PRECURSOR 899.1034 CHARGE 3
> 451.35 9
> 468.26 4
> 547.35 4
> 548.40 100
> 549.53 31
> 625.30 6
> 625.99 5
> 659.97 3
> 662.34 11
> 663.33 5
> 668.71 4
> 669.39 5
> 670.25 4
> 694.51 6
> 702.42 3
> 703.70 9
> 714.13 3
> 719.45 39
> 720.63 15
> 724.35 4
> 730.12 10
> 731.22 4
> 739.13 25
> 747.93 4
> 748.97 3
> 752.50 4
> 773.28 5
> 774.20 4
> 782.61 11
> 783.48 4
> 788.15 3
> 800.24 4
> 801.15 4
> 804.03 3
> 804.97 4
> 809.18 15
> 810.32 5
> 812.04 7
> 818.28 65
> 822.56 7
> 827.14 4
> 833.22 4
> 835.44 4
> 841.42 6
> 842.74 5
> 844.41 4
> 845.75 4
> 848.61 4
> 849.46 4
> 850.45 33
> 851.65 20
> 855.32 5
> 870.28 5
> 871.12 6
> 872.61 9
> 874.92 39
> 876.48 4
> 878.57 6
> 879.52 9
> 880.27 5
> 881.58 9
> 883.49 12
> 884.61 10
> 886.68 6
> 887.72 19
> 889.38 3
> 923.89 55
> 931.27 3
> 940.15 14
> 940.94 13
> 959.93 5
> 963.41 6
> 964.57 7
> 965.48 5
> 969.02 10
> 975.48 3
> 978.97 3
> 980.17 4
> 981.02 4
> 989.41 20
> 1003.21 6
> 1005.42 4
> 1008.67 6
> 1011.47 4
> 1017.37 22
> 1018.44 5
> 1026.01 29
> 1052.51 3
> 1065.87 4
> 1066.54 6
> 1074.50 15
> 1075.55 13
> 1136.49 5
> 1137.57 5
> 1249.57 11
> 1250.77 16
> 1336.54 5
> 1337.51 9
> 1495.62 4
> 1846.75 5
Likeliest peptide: [+304.2071]-YFDSFGDLSS[+79.9663]ASAIMGNPK[+304.2071] (prob. 0.50); [+304.2071]-YFDSFGDLSSAS[+79.9663]AIMGNPK[+304.2071] (prob. 0.40); [+304.2071]-YFDSFGDLS[+79.9663]SASAIMGNPK[+304.2071] (prob. 0.05)
Measured neutral mass: 2694.288 Da
Fragment ions for the first candidate: 451.35 y1, 468.26 b1, 548.40 y2, 549.53 y2 13C, 662.34 y3, 663.33 y3 13C, 703.70 b10-H3PO4++, 719.45 y4, 720.63 y4 13C, 739.13 b11-H3PO4++, 782.61 b12-H3PO4++, 818.28 b13-H3PO4++, 850.45 y5, 874.92 b14-H3PO4++, 923.89 b14++, 940.15 y15++ or b15-H3PO4++, 964.57 b5, 965.48 b5 13C, 989.41 b15++, 1017.37 b16++, 1074.50 b17++ or b18-H3PO4++, 1136.49 b7, 1249.57 b8, 1336.54 b9

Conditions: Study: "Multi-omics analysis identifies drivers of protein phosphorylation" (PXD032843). The sample is from Mus musculus. The sample: strain: Collaborative Cross strains (mixed in multiplex); material: kidney; treatment: fasted 6 hours; extract: Fe-NTA phosphopeptide enrichment; multiplexed samples: male and female mice of 58 Collaborative Cross strains plus pooled reference. Protease used: trypsin. Fragmented using CID. Fragment masses are of low resolution, good to about 0.5 m/z.